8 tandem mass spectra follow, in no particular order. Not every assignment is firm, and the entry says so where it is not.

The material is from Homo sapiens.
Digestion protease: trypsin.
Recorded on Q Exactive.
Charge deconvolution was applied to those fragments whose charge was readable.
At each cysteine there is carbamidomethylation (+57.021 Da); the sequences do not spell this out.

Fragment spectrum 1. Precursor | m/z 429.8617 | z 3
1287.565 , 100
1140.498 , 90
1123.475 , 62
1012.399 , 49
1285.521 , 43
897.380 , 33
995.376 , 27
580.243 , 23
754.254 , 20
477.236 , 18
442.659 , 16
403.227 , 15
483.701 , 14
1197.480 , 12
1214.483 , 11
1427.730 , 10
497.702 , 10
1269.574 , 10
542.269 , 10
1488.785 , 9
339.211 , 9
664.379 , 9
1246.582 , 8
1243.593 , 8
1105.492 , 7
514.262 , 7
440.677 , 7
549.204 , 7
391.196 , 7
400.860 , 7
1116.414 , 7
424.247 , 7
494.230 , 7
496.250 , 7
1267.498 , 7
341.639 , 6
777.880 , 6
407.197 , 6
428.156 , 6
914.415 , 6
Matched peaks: {"897.380": "y7", "1012.399": "y8 +D", "1140.498": "y9 +K", "391.196": "b3 +FKD", "497.702": "b8++", "542.269": "y4-H2O", "440.677": "y7-NH3++", "995.376": "y8-NH3", "1123.475": "y9-NH3", "1287.565": "prec"}
Ranking:
#1 FKDLGEEHFK and a calcium ion in place of two protons (+37.947 Da), position not fixed by the fragments, probability 0.40

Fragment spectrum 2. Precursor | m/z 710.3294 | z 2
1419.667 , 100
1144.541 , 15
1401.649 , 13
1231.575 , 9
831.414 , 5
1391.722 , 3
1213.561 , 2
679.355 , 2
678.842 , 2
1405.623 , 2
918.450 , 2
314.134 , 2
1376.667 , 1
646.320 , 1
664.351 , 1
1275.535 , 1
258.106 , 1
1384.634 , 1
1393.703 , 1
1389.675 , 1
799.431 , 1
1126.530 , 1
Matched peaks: {"831.414": "y6", "918.450": "y7 +S", "1144.541": "y9 +PE", "1231.575": "y10 +S", "1126.530": "y9-H2O", "1213.561": "y10-H2O", "258.106": "b3-H2O", "314.134": "int. SPE"}
Ranking:
#1 STSPESPYTHWK, probability 0.90
PTMs: none; Calculated monoisotopic mass: 1418.6466 Da; Bond coverage: 4 of 11; Protein match: Protein arginine N-methyltransferase 1 (PRMT1, Q99873); Order not fixed by the main ion series: S1-T2, P4-E5, P7-K12

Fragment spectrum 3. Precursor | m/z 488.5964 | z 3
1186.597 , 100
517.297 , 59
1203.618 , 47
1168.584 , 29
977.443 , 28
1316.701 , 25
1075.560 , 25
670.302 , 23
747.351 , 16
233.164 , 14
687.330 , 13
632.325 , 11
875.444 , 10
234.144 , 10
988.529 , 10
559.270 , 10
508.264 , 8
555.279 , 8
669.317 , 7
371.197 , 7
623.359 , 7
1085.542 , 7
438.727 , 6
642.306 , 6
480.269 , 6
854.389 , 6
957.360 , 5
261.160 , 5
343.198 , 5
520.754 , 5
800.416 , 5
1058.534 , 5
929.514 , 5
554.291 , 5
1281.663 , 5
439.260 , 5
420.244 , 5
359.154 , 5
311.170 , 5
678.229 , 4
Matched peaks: {"234.144": "y2 +SK", "420.244": "y4 +SV", "517.297": "y5 +P", "632.325": "y6 +D", "747.351": "y7 +D", "875.444": "y8 +K", "988.529": "y9 +L", "1075.560": "y10 +S", "1203.618": "y11 +Q", "1316.701": "y12 +I", "261.160": "b2 +FI", "1058.534": "y10-NH3", "1186.597": "y11-NH3", "233.164": "a2", "359.154": "int. KDD"}
Ranking:
#1 FIQSLKDDPSVSK, probability 0.99
PTMs: none; Calculated monoisotopic mass: 1462.7668 Da; Bond coverage: 10 of 12; Protein match: Immunoglobulin G-binding protein A (spa, P38507); Order not fixed by the main ion series: S10-V11, S12-K13

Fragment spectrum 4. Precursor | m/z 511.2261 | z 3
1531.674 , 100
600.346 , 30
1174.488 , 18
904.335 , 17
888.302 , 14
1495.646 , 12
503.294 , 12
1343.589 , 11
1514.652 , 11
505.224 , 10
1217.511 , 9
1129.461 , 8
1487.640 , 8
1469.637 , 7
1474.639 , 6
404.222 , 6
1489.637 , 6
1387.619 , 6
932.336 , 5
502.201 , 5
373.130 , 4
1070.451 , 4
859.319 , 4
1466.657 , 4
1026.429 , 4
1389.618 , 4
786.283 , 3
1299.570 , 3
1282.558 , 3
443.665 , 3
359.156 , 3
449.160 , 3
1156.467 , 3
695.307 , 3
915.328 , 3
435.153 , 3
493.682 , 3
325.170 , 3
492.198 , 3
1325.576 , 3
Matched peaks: {"404.222": "y3 +QTR", "503.294": "y4 +V", "600.346": "y5 +P", "1070.451": "y9", "1217.511": "y10 +F", "1387.619": "y12 +GI", "1474.639": "y13 +S", "932.336": "b9", "904.335": "a9", "505.224": "prec-H2O+++", "1531.674": "prec"}
Ranking:
#1 GSGIFDESTPVQTR plus a calcium ion in place of two protons (+37.947 Da), site not determined, probability 0.90
Protein match: Jupiter microtubule associated homolog 2 (JPT2, Q9H910)

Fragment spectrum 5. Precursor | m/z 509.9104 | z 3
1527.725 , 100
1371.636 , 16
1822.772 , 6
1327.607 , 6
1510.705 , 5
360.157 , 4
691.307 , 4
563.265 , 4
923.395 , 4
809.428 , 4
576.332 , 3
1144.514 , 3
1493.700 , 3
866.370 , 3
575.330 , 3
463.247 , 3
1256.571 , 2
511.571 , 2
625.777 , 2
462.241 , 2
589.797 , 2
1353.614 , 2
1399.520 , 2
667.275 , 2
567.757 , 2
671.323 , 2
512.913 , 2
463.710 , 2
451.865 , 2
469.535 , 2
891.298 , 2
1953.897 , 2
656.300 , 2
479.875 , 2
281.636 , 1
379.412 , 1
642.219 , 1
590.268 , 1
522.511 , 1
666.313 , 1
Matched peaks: {"462.241": "y3 +WTR", "575.330": "y4 +I", "809.428": "y6 +FS", "1144.514": "y9 +PAE(ca)", "1371.636": "y12 +AGV", "866.370": "b9", "1353.614": "b13", "1527.725": "prec"}
Ranking:
#1 GVAGVPAEFSIWTR + a calcium ion in place of two protons (+37.947 Da) (site open), probability 0.90
Protein match: Filamin-C (FLNC, Q14315)

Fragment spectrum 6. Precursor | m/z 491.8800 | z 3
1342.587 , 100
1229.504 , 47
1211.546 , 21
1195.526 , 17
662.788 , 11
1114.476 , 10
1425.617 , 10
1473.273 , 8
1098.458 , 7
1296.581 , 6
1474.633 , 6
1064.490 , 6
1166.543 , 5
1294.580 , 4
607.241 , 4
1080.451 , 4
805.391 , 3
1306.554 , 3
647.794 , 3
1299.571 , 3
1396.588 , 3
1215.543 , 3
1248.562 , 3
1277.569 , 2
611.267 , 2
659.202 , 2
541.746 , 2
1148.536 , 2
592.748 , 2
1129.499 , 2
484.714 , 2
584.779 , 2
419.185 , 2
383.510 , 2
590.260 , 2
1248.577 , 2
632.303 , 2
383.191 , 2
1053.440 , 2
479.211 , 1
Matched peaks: nothing assigned
Ranking: no peptide assigned

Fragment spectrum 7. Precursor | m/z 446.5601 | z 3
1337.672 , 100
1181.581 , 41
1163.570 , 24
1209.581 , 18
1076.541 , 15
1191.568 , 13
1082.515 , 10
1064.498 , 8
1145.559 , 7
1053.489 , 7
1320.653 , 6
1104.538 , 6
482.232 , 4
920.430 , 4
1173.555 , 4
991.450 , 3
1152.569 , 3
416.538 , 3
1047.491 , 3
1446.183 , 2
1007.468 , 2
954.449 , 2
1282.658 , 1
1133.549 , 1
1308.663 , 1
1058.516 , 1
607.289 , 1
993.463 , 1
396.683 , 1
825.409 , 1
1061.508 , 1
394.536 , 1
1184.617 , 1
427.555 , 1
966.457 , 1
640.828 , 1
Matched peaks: {"954.449": "y8", "1082.515": "y9 +Q", "1181.581": "y10 +V", "640.828": "y11++ +V", "427.555": "y11+++", "991.450": "b9", "1104.538": "b10 +I", "1191.568": "b11 +S", "1064.498": "y9-H2O", "1163.570": "y10-H2O", "1173.555": "b11-H2O", "1076.541": "a10", "1337.672": "prec"}
Ranking:
#1 GVVQELQQAISK and a calcium ion in place of two protons (+37.947 Da), position not fixed by the fragments, probability 0.90
Protein match: Elongation factor 1-delta (EEF1D, P29692)

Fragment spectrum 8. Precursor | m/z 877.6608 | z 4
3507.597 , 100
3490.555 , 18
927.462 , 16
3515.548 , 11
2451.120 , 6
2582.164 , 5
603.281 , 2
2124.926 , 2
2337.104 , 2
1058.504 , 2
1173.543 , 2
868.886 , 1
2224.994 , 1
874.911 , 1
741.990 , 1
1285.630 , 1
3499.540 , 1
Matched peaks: {"927.462": "y7", "2337.104": "y19", "2451.120": "b22"}
Ranking:
#1 EDGPSVFGSFFLQHCVTMNTPVEKLTDYCK as its M+1 isotope, probability 0.55